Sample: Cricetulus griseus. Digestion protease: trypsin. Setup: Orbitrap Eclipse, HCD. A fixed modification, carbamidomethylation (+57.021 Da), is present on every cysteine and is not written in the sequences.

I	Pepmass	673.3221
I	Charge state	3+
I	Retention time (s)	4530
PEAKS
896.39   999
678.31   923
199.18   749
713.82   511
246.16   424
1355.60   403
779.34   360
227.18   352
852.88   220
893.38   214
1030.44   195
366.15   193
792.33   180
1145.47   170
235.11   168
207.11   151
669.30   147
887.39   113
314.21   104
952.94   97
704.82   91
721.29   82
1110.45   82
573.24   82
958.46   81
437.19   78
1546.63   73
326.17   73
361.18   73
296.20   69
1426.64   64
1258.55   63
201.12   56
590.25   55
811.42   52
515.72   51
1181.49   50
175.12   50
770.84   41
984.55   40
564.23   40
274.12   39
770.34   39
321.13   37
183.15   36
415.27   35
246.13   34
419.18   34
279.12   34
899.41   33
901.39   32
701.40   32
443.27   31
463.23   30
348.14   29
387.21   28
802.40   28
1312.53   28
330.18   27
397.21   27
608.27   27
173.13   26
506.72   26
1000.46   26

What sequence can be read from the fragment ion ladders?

Neutral mass 2016.944 Da (precursor m/z 673.3221, 3+).

The y ladder begins at 19.018 (water plus a proton) and is read from the C-terminus:
y1 175.12: +156.10 = R
y2 246.16: +71.04 = A
y3 361.18: +115.02 = D
y5 590.25: +229.07 = tentatively D + N, order unknown
y6 721.29: +131.04 = M
y7 792.33: +71.04 = A
y8 893.38: +101.05 = T
y9 1030.44: +137.06 = H
y10 1145.47: +115.03 = D
y11 1258.55: +113.08 = L/I
y12 1355.60: +97.05 = P
y13 1426.64: +71.04 = A
From the last y ion to the intact peptide (MH+): 591.31 = an unresolved gap

b series | from N-terminus | start H+ (1.007):
b2 227.18: +226.17 = a mass that would fit L/I + L/I
b3 314.21: +87.03 = S

From b 314.21, y 1426.64 and the neutral mass: 278.11 = tentatively D + Y, or F + M, order unknown

Combined: [gap 226.17]S[gap 278.11]APLDHTAM[gap 229.07]DAR. These steps give only the mass of each gap. Each L may be isoleucine.

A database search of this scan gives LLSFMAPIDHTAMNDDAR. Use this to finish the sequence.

226.17 = LL (calculated 226.168)
278.11 = FM (calculated 278.109)
229.07 = ND (calculated 229.070)
Total: 2016.940 Da calculated, 2016.944 Da from the precursor.

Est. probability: 99%
Ions assigned:
y1 175.12
y2 246.16
y3 361.18
y5 590.25
y6 721.29
y7 792.33
y8 893.38
y9 1030.44
y9^2 515.72
y10 1145.47
y10^2 573.24
y11 1258.55
y12 1355.60
y12^2 678.31
y13 1426.64
y13^2 713.82
y14^2 779.34
y15^2 852.88
y16^2 896.39
y17^2 952.94
b2 227.18
b3 314.21
y9-H2O^2 506.72
y10-H2O^2 564.23
y12-H2O^2 669.30
y13-H2O^2 704.82
y14-H2O^2 770.34
y16-H2O^2 887.39
b3-H2O 296.20
b4-H2O 443.27
a2 199.18
int. LS-CO 173.13
int. LS 201.12
int. SF-CO 207.11
int. SF 235.11
int. FM 279.12
int. PID 326.17
int. SFM-H2O 348.14
int. SFM 366.15
int. APID 397.21
int. SFMA 437.19
int. PIDH 463.23
y14-H2O^2 isotope 770.84